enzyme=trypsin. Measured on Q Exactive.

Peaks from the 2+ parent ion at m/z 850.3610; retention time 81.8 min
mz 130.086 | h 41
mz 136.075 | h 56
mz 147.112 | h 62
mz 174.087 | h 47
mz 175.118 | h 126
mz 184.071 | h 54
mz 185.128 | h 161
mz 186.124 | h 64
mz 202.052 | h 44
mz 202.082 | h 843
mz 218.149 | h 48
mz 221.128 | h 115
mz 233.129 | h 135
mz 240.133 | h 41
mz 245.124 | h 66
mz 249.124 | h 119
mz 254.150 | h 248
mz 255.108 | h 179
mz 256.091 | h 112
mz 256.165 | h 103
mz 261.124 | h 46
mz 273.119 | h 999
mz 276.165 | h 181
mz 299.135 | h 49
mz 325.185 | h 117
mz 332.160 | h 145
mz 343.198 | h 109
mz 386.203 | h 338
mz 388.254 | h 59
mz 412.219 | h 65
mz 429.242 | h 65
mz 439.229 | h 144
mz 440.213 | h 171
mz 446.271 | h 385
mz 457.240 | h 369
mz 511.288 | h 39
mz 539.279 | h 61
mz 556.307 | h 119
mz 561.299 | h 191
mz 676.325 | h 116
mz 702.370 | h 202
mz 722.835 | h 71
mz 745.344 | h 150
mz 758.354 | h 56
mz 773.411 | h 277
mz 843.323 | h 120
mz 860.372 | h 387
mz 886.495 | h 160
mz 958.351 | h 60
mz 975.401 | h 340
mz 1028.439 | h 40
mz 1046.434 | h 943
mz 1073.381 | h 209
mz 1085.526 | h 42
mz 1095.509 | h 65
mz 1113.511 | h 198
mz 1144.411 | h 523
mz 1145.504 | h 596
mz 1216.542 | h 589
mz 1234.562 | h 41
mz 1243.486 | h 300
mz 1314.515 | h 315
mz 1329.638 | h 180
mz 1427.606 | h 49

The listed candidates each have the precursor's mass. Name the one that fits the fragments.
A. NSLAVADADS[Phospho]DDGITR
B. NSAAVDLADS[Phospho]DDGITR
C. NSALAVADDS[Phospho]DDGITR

C, which is NSALAVADDS[Phospho]DDGITR. The number of matched b and y ions is 12 for A, 10 for B and 17 for C.

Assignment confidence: firm, 99%
Fragment annotation: [(273.119, "b3"), (1046.434, "y10-H3PO4"), (202.082, "b2"), (1145.504, "y11-H3PO4"), (1216.542, "y12-H3PO4"), (1144.411, "y10"), (860.372, "y8-H3PO4"), (446.271, "y4"), (457.240, "b5"), (975.401, "y9-H3PO4"), (386.203, "b4"), (1314.515, "y12"), (1243.486, "y11"), (1073.381, "y9"), (561.299, "y5"), (276.165, "y2"), (1329.638, "y13-H3PO4"), (255.108, "b3-H2O"), (440.213, "b5-NH3"), (185.128, "int(AL)"), (745.344, "y7-H3PO4"), (439.229, "b5-H2O"), (175.118, "y1"), (843.323, "y7"), (556.307, "b6"), (676.325, "y6"), (256.091, "b3-NH3"), (343.198, "int(SALA)"), (256.165, "int(ALA)"), (245.124, "a3"), (429.242, "y4-NH3"), (539.279, "b6-NH3"), (958.351, "y8"), (184.071, "b2-H2O"), (1427.606, "y13"), (174.087, "a2")]